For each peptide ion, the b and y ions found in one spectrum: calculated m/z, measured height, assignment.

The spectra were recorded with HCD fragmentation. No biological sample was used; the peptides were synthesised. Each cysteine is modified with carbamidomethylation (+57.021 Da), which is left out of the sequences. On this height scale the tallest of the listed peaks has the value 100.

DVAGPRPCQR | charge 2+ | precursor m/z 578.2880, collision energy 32
```text
981.4571: I = 8 "b9"
853.3985: I = 30 "b8"
596.3151: I = 6 "b6"
560.2609: I = 24 "y4"
520.7745: I = 100 "y9(2+)"
471.2403: I = 7 "y8(2+)"
435.7218: I = 5 "y7(2+)"
427.2029: I = 17 "b8(2+)"
407.2111: I = 2 "y6(2+)"
343.1612: I = 2 "b4"
303.1775: I = 2 "y2"
286.1397: I = 6 "b3"
215.1026: I = 22 "b2"
175.1190: I = 16 "y1"
```

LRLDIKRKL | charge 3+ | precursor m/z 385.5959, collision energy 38
```text
895.5836: I = 1 "b7"
885.5880: I = 1 "y7"
772.5040: I = 3 "y6"
739.4825: I = 2 "b6"
657.4770: I = 3 "y5"
611.3875: I = 2 "b5"
544.3929: I = 85 "y4"
521.3482: I = 9 "y8(2+)"
512.3429: I = 2 "b8(2+)"
498.3035: I = 100 "b4"
448.2954: I = 3 "b7(2+)"
443.2976: I = 1 "y7(2+)"
416.2980: I = 33 "y3"
386.7556: I = 1 "y6(2+)"
383.2765: I = 8 "b3"
329.2421: I = 11 "y5(2+)"
272.7001: I = 14 "y4(2+)"
270.1924: I = 31 "b2"
260.1969: I = 6 "y2"
249.6554: I = 1 "b4(2+)"
208.6526: I = 1 "y3(2+)"
132.1019: I = 4 "y1"
```

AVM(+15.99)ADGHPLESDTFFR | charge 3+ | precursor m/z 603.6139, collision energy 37
```text
1420.6492: I = 1 "y12"
1305.6222: I = 2 "y11"
1248.6007: I = 1 "y10"
1111.5419: I = 100 "y9"
1014.4891: I = 15 "y8"
901.4050: I = 29 "y7"
819.8645: I = 3 "y14(2+)"
772.3624: I = 28 "y6"
746.3468: I = 3 "y13(2+)"
710.8282: I = 2 "y12(2+)"
698.2927: I = 1 "b7"
685.3304: I = 7 "y5"
653.3148: I = 2 "y11(2+)"
624.8040: I = 3 "y10(2+)"
570.3035: I = 49 "y4"
561.2337: I = 2 "b6"
556.2745: I = 7 "y9(2+)"
469.2558: I = 7 "y3"
389.1853: I = 1 "b4"
322.1874: I = 7 "y2"
318.1482: I = 9 "b3"
175.1190: I = 21 "y1"
171.1128: I = 38 "b2"
```

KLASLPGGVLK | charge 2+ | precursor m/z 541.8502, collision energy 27
```text
954.5983: I = 64 "y10"
936.5877: I = 31 "b10"
841.5142: I = 100 "y9"
823.5036: I = 40 "b9"
770.4771: I = 28 "y8"
724.4352: I = 7 "b8"
683.4450: I = 11 "y7"
570.3610: I = 70 "y6"
513.3395: I = 25 "b5"
473.3082: I = 4 "y5"
416.2867: I = 2 "y4"
400.2554: I = 4 "b4"
313.2234: I = 8 "b3"
260.1969: I = 25 "y2"
242.1863: I = 23 "b2"
147.1128: I = 36 "y1"
```

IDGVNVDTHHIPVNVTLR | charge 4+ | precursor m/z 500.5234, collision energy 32
```text
1201.5961: I = 6 "b11"
1088.5120: I = 18 "b10"
1048.6262: I = 10 "y9"
951.4531: I = 5 "b9"
911.5673: I = 11 "y8"
857.4734: I = 2 "y15(2+)"
807.9391: I = 33 "y14(2+)"
805.9179: I = 1 "b15(2+)"
798.4832: I = 77 "y7"
756.3837: I = 10 "b14(2+)"
750.9177: I = 11 "y13(2+)"
699.3622: I = 6 "b13(2+)"
649.8280: I = 3 "b12(2+)"
643.8701: I = 6 "y11(2+)"
629.3342: I = 6 "y17(3+)"
602.3621: I = 100 "y5"
601.3016: I = 18 "b11(2+)"
598.3195: I = 2 "b6"
593.3462: I = 4 "y10(2+)"
590.9918: I = 3 "y16(3+)"
544.7596: I = 40 "b10(2+)"
538.9619: I = 2 "y14(3+)"
524.8167: I = 2 "y9(2+)"
500.9476: I = 2 "y13(3+)"
499.2511: I = 5 "b5"
488.3191: I = 45 "y4"
467.9247: I = 1 "y12(3+)"
466.5772: I = 1 "b13(3+)"
456.2873: I = 1 "y8(2+)"
433.5544: I = 1 "b12(3+)"
401.2035: I = 1 "b11(3+)"
399.7452: I = 28 "y7(2+)"
389.2507: I = 82 "y3"
385.2082: I = 6 "b4"
301.6847: I = 1 "y5(2+)"
288.2030: I = 18 "y2"
286.1397: I = 15 "b3"
244.6632: I = 1 "y4(2+)"
229.1183: I = 31 "b2"
195.1290: I = 2 "y3(2+)"
175.1190: I = 27 "y1"
```

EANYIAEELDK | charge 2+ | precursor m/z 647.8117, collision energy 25
```text
1165.5735: I = 2 "y10"
1094.5364: I = 15 "y9"
1033.4836: I = 1 "b9"
980.4935: I = 17 "y8"
920.3996: I = 1 "b8"
817.4302: I = 60 "y7"
791.3570: I = 1 "b7"
704.3461: I = 100 "y6"
662.3144: I = 1 "b6"
633.3090: I = 21 "y5"
591.2773: I = 6 "b5"
547.7719: I = 3 "y9(2+)"
504.2664: I = 13 "y4"
490.7504: I = 2 "y8(2+)"
478.1932: I = 15 "b4"
375.2238: I = 8 "y3"
315.1299: I = 16 "b3"
262.1397: I = 14 "y2"
201.0870: I = 8 "b2"
147.1128: I = 4 "y1"
```

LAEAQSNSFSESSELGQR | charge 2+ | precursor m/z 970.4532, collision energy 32
```text
1755.7780: I = 3 "y16"
1626.7355: I = 8 "y15"
1555.6984: I = 24 "y14"
1427.6398: I = 100 "y13"
1340.6077: I = 48 "y12"
1226.5648: I = 71 "y11"
1139.5327: I = 55 "y10"
992.4644: I = 100 "y9"
905.4323: I = 36 "y8"
801.3737: I = 3 "b8"
776.3897: I = 61 "y7"
714.3417: I = 4 "b7"
714.3235: I = 4 "y13(2+)"
689.3577: I = 24 "y6"
602.3256: I = 17 "y5"
600.2988: I = 4 "b6"
513.2667: I = 15 "b5"
473.2831: I = 34 "y4"
385.2082: I = 28 "b4"
360.1990: I = 49 "y3"
314.1711: I = 49 "b3"
303.1775: I = 7 "y2"
185.1284: I = 67 "b2"
175.1190: I = 16 "y1"
```

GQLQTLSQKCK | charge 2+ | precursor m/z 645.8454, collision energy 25
```text
1144.5779: I = 13 "b10"
1105.6034: I = 43 "y9"
992.5193: I = 48 "y8"
984.5472: I = 4 "b9"
864.4608: I = 80 "y7"
856.4523: I = 4 "b8"
763.4131: I = 31 "y6"
728.3937: I = 4 "b7"
650.3290: I = 56 "y5"
641.3617: I = 13 "b6"
617.3347: I = 7 "y10(2+)"
572.7926: I = 2 "b10(2+)"
563.2970: I = 12 "y4"
553.3054: I = 100 "y9(2+)"
528.2776: I = 14 "b5"
496.7633: I = 21 "y8(2+)"
435.2384: I = 12 "y3"
427.2299: I = 8 "b4"
307.1435: I = 29 "y2"
299.1714: I = 32 "b3"
186.0873: I = 79 "b2"
147.1128: I = 14 "y1"
```

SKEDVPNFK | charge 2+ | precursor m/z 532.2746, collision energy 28
```text
976.5098: I = 1 "y8"
917.4363: I = 4 "b8"
848.4149: I = 100 "y7"
770.3679: I = 5 "b7"
719.3723: I = 35 "y6"
656.3250: I = 1 "b6"
604.3453: I = 26 "y5"
559.2722: I = 17 "b5"
505.2769: I = 64 "y4"
488.7585: I = 21 "y8(2+)"
460.2038: I = 11 "b4"
459.2218: I = 1 "b8(2+)"
408.2242: I = 3 "y3"
385.6876: I = 1 "b7(2+)"
345.1768: I = 14 "b3"
328.6661: I = 1 "b6(2+)"
294.1812: I = 7 "y2"
216.1343: I = 43 "b2"
147.1128: I = 7 "y1"
```

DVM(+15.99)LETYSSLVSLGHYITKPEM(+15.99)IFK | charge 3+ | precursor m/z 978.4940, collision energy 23
```text
1360.1897: I = 8 "y23(2+)"
1286.6720: I = 51 "y22(2+)"
1230.1300: I = 83 "y21(2+)"
1165.6086: I = 96 "y20(2+)"
1115.0848: I = 62 "y19(2+)"
1033.5532: I = 60 "y18(2+)"
1009.5387: I = 6 "y8"
990.0372: I = 24 "y17(2+)"
955.4077: I = 5 "b8"
946.5211: I = 22 "y16(2+)"
889.9791: I = 22 "y15(2+)"
868.3757: I = 5 "b7"
840.4449: I = 17 "y14(2+)"
780.3961: I = 9 "y6"
740.3868: I = 11 "y12(2+)"
705.3124: I = 20 "b6"
604.2647: I = 34 "b5"
475.2221: I = 28 "b4"
362.1380: I = 100 "b3"
215.1026: I = 12 "b2"
```

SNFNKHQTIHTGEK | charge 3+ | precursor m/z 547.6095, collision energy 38
```text
1050.5327: I = 34 "y9"
913.4738: I = 25 "y8"
785.4152: I = 27 "y7"
728.3475: I = 16 "b6"
720.3731: I = 18 "y12(2+)"
684.3675: I = 29 "y6"
646.8389: I = 23 "y11(2+)"
571.2834: I = 65 "y5"
525.7700: I = 31 "y9(2+)"
434.2245: I = 67 "y4"
349.1506: I = 17 "b3"
333.1768: I = 31 "y3"
286.1454: I = 9 "y5(2+)"
276.1554: I = 14 "y2"
202.0822: I = 67 "b2"
147.1128: I = 100 "y1"
```

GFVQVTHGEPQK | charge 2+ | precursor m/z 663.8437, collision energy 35
```text
1180.5746: I = 9 "b11"
1122.5902: I = 12 "y10"
1023.5218: I = 28 "y9"
955.4632: I = 33 "b9"
895.4632: I = 53 "y8"
826.4206: I = 20 "b8"
796.3948: I = 66 "y7"
769.3992: I = 17 "b7"
695.3471: I = 37 "y6"
561.7988: I = 25 "y10(2+)"
558.2882: I = 44 "y5"
512.2645: I = 15 "y9(2+)"
501.2667: I = 8 "y4"
448.2352: I = 8 "y8(2+)"
432.2242: I = 16 "b4"
372.2242: I = 100 "y3"
304.1656: I = 48 "b3"
275.1714: I = 9 "y2"
205.0972: I = 73 "b2"
147.1128: I = 53 "y1"
```

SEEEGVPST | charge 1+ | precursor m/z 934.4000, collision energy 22
```text
815.3417: I = 3 "b8"
728.3098: I = 2 "b7"
718.3254: I = 1 "y7"
631.2570: I = 100 "b6"
589.2828: I = 2 "y6"
532.1885: I = 12 "b5"
475.1671: I = 4 "b4"
460.2402: I = 1 "y5"
403.2187: I = 2 "y4"
346.1245: I = 5 "b3"
304.1503: I = 47 "y3"
217.0819: I = 1 "b2"
207.0975: I = 1 "y2"
```